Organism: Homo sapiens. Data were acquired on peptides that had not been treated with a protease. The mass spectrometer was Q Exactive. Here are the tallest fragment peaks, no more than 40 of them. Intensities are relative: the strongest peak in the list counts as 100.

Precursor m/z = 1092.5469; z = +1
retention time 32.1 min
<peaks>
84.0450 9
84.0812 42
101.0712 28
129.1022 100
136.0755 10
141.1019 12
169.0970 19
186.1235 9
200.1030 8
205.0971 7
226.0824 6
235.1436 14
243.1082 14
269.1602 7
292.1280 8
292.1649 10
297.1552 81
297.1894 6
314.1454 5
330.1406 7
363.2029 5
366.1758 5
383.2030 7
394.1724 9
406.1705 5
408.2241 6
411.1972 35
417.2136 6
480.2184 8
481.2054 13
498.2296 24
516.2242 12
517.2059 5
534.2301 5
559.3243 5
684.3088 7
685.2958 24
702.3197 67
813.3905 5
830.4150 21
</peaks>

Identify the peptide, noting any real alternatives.
VYKPAQNSW
Confidence: 0.99
Other possibilities: none found

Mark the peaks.
297.1552: int PAQ; 702.3197: y6; 84.0812: imm(K-17); 411.1972: int PAQN; 101.0712: imm(Q); 685.2958: y6-17; 498.2296: int PAQNS; 830.4150: y7; 235.1436: a2; 516.2242: y4-18; 136.0755: imm(Y); 84.0450: imm(Q-17); 292.1280: y2; 684.3088: y6-18; 205.0971: y1; 330.1406: int QNS; 297.1894: int KPA; 534.2301: y4; 517.2059: y4-17; 813.3905: y7-17; 406.1705: y3; 314.1454: int AQN; 559.3243: b5

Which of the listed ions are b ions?
b5.

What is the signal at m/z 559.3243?
For m/z 559.3243, the assignment is b5: the first 5 residues (VYKPA), charge 1+.

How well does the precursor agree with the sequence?
Calc. m/z 1092.5473, error -0.3 ppm.